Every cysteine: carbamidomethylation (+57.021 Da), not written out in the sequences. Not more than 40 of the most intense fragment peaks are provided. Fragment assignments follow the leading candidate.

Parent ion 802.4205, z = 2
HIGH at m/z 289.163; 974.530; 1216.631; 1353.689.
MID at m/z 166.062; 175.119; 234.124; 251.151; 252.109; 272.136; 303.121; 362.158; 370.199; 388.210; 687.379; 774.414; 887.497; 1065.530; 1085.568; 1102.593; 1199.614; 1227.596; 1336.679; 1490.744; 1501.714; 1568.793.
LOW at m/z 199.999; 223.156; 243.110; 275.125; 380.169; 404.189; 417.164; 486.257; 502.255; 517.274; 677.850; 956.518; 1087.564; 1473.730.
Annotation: 175.119: y1+, 223.156: a2+, 243.110: int. NQ, 251.151: b2+, 252.109: int. HN, 272.136: y2-NH3+, 275.125: int. HH, 289.163: y2+, 370.199: b3-H2O+, 380.169: int. HNQ, 388.210: b3+, 404.189: y3+, 502.255: b4+, 517.274: y4+, 687.379: y6+, 774.414: y7+, 887.497: y8+, 956.518: y9-H2O+, 974.530: y9+, 1085.568: y10-NH3+, 1087.564: b10+, 1102.593: y10+, 1199.614: y11-NH3+, 1216.631: y11+, 1353.689: y12+, 1473.730: y13-NH3+, 1490.744: y13+
Ranking:
1. LHHNQSLSGLLDNR | very strong, 99%
Mods: none
Chemical formula: C67H110N24O22
Monoisotopic mass: 1602.8227 Da
Mass error: +2.4 ppm
Explained intensity: 84%
Bond coverage: 12 of 13
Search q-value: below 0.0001
Neutral mass: 1602.826 Da

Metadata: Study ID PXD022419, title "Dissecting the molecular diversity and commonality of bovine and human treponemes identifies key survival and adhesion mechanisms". Experimental condition: organism: Treponema phagedenis; material: cell pellet. Digest: trypsin. Instrument used: Q Exactive.